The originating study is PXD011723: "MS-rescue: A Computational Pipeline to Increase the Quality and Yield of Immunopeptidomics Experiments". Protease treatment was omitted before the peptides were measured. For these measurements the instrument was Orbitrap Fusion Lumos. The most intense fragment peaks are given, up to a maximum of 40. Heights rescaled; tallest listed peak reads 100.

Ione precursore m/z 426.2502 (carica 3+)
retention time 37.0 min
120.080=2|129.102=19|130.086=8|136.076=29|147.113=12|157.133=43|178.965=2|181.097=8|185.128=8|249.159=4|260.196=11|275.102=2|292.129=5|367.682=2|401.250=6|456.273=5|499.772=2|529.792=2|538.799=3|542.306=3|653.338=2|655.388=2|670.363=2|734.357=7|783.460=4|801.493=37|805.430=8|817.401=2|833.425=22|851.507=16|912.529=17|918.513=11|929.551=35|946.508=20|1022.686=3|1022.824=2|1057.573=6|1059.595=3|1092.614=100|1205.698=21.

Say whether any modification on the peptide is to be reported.
None.

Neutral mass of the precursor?
1275.729 Da; that is (m/z − 1.00728) times 3.

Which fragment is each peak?
147.11	y1
260.20	y2
801.49	y7
401.25	y7²⁺
929.55	y8
1092.61	y9
1205.70	y10
185.13	b2
129.10	y1-H2O
130.09	y1-NH3
912.53	y8-NH3
456.27	y8-H2O²⁺
157.13	a2
292.13	YQ internal
136.08	imm(Y)

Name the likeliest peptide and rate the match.
ALYQSQRAVLK - 99%